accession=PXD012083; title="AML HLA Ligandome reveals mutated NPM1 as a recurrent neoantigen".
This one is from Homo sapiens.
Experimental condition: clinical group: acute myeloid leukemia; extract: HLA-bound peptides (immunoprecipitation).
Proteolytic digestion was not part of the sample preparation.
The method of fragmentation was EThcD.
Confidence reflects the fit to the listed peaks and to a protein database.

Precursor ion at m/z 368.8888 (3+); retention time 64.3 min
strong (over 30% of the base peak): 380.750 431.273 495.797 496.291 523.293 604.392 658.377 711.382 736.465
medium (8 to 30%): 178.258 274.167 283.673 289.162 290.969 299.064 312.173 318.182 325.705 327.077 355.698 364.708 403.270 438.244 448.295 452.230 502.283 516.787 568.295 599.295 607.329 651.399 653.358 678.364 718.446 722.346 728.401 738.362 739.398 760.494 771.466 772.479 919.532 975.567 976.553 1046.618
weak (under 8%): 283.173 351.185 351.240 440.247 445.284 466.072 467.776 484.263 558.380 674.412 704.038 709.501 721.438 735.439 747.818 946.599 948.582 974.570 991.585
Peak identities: {"b3": 318.182, "c6^2": 380.750, "a4": 403.270, "b4": 431.273, "c4": 448.295, "y7^2": 467.776, "c8^2": 495.797, "y8^2": 496.291, "z4": 502.283, "c5": 604.392, "z5": 658.377, "c6": 760.494, "z6": 771.466, "z8": 975.567, "y8": 991.585}
Candidate peptides:
- LGFLRRTEL: 99%
Calculated monoisotopic mass: 1103.6451 Da | Bonds covered: 7 of 8 | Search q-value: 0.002 | Stretches of unproven order: T7-E8